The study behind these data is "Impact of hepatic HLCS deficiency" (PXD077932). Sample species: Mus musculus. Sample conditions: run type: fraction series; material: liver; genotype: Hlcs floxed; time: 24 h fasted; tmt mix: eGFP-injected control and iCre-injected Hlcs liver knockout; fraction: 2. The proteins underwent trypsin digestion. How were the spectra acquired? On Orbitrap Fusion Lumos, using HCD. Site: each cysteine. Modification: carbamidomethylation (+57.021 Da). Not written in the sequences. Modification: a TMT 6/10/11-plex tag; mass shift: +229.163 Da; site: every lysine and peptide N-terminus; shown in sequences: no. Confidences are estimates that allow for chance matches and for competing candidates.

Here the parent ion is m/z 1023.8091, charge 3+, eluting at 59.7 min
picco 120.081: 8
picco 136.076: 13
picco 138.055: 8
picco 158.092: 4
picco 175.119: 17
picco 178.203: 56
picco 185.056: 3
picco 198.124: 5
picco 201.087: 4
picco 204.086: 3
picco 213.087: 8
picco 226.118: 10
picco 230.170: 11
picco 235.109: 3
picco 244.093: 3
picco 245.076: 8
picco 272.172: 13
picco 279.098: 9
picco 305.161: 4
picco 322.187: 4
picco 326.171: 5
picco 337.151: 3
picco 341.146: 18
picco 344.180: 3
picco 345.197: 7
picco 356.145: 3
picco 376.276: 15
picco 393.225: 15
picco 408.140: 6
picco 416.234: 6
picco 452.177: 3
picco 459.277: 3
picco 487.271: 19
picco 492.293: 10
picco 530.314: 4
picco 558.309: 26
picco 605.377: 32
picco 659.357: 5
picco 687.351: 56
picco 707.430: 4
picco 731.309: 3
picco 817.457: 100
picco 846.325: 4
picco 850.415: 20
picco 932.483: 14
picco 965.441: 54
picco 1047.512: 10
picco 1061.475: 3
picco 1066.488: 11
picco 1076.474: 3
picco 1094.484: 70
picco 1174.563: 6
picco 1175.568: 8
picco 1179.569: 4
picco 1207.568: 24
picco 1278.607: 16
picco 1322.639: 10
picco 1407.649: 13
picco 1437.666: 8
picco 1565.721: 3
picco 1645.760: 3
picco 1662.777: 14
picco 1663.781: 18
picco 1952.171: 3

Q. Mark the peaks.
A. 120.081 -> immonium F | 136.076 -> immonium Y | 158.092 -> y_1-NH3 | 175.119 -> y_1 | 198.124 -> internal PQ-CO | 201.087 -> internal AE | 213.087 -> internal DP | 226.118 -> internal PQ | 230.170 -> intact tag | 244.093 -> internal QD | 245.076 -> internal DE | 279.098 -> internal YD | 305.161 -> y_2-NH3 | 322.187 -> y_2 | 326.171 -> internal PDI | 341.146 -> internal PQD | 345.197 -> b_1 | 393.225 -> y_3 | 408.140 -> internal EYD | 416.234 -> b_2 | 459.277 -> a_3 | 487.271 -> b_3 | 492.293 -> y_4 | 530.314 -> a_4 | 558.309 -> b_4 | 605.377 -> y_5 | 659.357 -> a_5 | 687.351 -> b_5 | 817.457 -> y_7 | 850.415 -> b_6 | 932.483 -> y_8 | 965.441 -> b_7 | 1047.512 -> y_9 | 1066.488 -> a_8 | 1076.474 -> b_8-H2O | 1094.484 -> b_8 | 1175.568 -> y_10 | 1179.569 -> a_9 | 1207.568 -> b_9 | 1278.607 -> b_10 | 1322.639 -> y_11 | 1407.649 -> b_11 | 1437.666 -> y_12 | 1565.721 -> y_13 | 1645.760 -> y_14-NH3 | 1662.777 -> y_14 | 1663.781 -> y_14+i

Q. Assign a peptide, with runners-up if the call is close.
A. DAAAEYDELAEPQDFQDDPDIVAFR
Reliability: confident
Alternative assignments: none close